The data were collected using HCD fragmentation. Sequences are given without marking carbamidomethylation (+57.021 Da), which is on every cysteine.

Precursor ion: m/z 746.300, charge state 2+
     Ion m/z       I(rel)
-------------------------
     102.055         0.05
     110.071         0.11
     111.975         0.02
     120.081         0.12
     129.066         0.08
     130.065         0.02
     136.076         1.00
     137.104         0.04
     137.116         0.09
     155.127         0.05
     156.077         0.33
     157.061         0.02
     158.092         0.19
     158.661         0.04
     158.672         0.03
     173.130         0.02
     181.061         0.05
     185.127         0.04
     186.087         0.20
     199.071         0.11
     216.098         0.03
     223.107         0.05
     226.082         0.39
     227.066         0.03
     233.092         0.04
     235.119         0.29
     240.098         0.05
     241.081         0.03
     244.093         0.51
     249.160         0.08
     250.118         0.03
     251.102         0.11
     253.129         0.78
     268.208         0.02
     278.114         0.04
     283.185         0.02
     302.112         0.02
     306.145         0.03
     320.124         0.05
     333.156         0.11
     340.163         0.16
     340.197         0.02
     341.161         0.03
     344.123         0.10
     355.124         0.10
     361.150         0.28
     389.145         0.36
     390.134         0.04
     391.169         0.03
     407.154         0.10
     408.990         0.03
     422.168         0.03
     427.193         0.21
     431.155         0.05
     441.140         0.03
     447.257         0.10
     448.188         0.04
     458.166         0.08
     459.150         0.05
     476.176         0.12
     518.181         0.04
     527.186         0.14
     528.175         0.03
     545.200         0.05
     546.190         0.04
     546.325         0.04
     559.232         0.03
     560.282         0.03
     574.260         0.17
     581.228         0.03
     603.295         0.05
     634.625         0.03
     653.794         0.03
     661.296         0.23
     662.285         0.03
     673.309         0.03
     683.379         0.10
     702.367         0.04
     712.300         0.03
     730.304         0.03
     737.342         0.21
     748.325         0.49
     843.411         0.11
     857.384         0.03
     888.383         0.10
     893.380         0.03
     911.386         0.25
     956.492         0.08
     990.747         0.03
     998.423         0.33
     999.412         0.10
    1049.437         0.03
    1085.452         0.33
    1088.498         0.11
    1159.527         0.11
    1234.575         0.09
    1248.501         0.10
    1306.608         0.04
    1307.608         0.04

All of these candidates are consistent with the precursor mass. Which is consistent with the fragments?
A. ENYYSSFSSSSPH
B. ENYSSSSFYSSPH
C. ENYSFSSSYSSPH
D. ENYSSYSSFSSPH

Chosen: D (ENYSSYSSFSSPH). How many b and y ions does each candidate match? 9 for A, 11 for B, 9 for C and 14 for D.

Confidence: 90%
Fragment ions:
a1 102.055
immonium H 110.071
immonium F 120.081
immonium Y 136.076
y1 156.077
a2 216.098
int. YS-CO 223.107
b2-H2O 226.082
b2-NH3 227.066
int. YS-H2O 233.092
y2-H2O 235.119
b2 244.093
int. NY-CO 250.118
int. YS 251.102
y2 253.129
int. NY 278.114
y3 340.163
b3-H2O 389.145
b3-NH3 390.134
b3 407.154
y4 427.193
b4-H2O 476.176
y5 574.260
b5 581.228
y6 661.296
y7-H2O 730.304
y7 748.325
y8-H2O 893.380
y8 911.386
y9 998.423
y10 1085.452
y11 1248.501